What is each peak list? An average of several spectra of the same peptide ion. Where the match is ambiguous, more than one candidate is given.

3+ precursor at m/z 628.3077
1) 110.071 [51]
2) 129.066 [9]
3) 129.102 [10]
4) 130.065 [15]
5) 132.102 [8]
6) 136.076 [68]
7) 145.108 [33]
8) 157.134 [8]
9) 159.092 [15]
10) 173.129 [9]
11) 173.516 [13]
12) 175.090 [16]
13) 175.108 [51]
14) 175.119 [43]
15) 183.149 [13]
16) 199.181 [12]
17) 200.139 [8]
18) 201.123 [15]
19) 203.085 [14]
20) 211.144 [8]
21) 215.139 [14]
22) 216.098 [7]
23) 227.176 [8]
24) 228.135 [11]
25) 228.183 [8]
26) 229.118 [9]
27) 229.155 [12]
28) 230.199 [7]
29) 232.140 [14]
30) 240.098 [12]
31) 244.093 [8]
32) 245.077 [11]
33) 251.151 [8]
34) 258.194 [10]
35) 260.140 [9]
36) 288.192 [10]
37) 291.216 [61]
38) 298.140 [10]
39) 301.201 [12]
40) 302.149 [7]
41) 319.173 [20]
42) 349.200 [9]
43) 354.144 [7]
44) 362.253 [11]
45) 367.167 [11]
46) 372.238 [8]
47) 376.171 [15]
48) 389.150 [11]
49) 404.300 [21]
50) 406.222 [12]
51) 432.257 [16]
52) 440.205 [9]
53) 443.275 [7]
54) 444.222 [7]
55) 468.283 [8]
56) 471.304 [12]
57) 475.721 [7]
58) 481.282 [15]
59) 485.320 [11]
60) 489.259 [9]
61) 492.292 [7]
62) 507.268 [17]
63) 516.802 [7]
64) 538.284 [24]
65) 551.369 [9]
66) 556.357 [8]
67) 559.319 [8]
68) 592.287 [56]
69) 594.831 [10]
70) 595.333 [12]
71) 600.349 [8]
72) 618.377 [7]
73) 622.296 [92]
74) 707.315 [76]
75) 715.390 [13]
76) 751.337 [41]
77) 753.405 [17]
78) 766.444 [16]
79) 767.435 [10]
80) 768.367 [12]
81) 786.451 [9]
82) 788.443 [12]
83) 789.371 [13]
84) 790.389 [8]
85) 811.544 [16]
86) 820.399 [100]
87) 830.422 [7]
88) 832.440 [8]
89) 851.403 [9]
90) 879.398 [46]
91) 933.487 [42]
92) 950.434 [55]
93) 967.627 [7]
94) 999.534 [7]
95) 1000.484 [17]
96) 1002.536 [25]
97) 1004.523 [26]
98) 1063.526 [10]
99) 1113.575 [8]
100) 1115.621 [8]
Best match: (itraq4)-GFGTDEQAIIDC(cam)LGSR
Estimated confidence: 0.99
Modified residues: an iTRAQ 4-plex tag on the N-terminus and carbamidomethylation on C12
Formula: C76[13C]3H127N22[15N]O28S
Theoretical neutral mass: 1881.9013 Da
Matched intensity: 41%
Backbone bonds with an ion: 13 of 15
Explained peaks:
- intact tag, 145.108
- y1, 175.119
- y3-NH3, 302.149
- y3, 319.173
- b2, 349.200
- internal IDC(cam), 389.150
- b3, 406.222
- y4, 432.257
- b4-H2O, 489.259
- b4, 507.268
- y5, 592.287
- b5, 622.296
- y6, 707.315
- b6, 751.337
- y7, 820.399
- a7, 851.403
- b7, 879.398
- y8, 933.487
- b8, 950.434
- y9, 1004.523
- b9, 1063.526

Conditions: Organism(s): Plasmodium falciparum. The technique used to fragment the peptides was HCD.